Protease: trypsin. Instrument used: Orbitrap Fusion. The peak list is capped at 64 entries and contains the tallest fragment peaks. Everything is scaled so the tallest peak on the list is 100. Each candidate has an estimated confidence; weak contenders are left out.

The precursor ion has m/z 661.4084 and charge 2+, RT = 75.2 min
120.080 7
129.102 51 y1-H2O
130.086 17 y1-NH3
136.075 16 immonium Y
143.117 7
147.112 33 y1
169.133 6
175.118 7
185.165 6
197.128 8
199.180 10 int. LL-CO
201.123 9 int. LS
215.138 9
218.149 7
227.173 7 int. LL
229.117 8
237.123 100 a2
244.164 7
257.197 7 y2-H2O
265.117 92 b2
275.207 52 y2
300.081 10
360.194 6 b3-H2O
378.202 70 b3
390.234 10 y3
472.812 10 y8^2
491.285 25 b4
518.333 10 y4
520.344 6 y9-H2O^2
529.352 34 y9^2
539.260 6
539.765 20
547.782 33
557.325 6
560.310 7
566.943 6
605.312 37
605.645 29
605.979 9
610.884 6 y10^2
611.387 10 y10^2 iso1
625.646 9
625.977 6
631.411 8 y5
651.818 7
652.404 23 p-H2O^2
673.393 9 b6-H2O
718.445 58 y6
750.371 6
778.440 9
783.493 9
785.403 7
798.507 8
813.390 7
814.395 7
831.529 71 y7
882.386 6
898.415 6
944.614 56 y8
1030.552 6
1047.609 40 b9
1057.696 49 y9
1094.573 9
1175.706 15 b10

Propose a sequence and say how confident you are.
- TYLLLSLKDKK (prob. 0.99)

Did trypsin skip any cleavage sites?
2 found, after K8 and K10.

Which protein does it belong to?
Phosphotransferase (ABID13_002155, A0A3E2V3K6, Enterocloster citroniae), residues 186 to 196 (not unique: other genes encoding it, 1).